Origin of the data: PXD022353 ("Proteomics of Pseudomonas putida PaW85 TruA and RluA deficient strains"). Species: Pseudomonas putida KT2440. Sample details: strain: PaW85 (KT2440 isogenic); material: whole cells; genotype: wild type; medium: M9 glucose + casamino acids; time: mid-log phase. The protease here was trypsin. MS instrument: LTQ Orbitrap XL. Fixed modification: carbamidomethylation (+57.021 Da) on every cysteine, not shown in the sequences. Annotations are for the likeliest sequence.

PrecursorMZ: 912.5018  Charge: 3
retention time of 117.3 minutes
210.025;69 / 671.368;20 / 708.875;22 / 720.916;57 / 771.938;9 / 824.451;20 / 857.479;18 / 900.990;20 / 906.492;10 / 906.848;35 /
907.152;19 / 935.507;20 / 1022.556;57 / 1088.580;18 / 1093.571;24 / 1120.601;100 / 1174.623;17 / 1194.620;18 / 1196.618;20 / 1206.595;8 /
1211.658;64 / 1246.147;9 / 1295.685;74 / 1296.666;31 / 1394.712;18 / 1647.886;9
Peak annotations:
935.507 y8
1022.556 y9 +S
1093.571 y10 +A
1194.620 y11 +T
1295.685 y12 +T
1647.886 y16
824.451 y16^2+
671.368 b12^2+
720.916 b13^2+ +V
857.479 b16^2+ +TTA
900.990 b17^2+ +S
906.492 parent-H2O^3+
Assignment: KFLEENAKKPGVVTTASGLQYEVVK, probable
Mods: none; Elemental formula: C124H203N31O38; Calculated monoisotopic mass: 2734.4905 Da; Matched intensity: 44%; Order not fixed by the main ion series: K1-K9, P10-V12, G18-K25